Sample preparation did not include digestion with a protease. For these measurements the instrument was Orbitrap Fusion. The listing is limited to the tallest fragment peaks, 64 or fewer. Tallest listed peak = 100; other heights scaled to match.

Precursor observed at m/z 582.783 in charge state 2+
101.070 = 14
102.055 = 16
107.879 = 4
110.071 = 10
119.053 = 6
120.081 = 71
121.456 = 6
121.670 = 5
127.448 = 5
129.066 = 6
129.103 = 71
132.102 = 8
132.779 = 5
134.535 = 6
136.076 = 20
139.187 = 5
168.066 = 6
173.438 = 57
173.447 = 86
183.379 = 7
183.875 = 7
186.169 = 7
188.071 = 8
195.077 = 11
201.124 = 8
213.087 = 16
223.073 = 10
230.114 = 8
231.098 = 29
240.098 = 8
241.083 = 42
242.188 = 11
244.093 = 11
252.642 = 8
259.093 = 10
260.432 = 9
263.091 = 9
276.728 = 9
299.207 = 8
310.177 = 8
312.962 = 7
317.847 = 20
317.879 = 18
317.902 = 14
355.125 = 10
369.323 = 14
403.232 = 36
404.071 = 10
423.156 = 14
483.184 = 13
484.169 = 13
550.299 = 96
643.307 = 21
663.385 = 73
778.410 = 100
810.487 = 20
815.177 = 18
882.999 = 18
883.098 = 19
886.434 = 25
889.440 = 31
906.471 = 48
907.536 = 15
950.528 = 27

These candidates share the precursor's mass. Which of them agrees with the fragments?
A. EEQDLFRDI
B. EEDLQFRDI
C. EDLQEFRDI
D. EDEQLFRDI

Option A. Matched b and y ions: 7 for A, 5 for B, 3 for C and 4 for D.

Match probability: 99%
Fragment ions:
- y1, 132.102
- y3, 403.232
- y4, 550.299
- y5, 663.385
- y6, 778.410
- y7, 906.471
- b2, 259.093
- y7-NH3, 889.440
- b2-H2O, 241.083
- b4-H2O, 484.169
- a1, 102.055
- a2, 231.098
- int(QD), 244.093
- Imm-Q, 101.070
- Imm-F, 120.081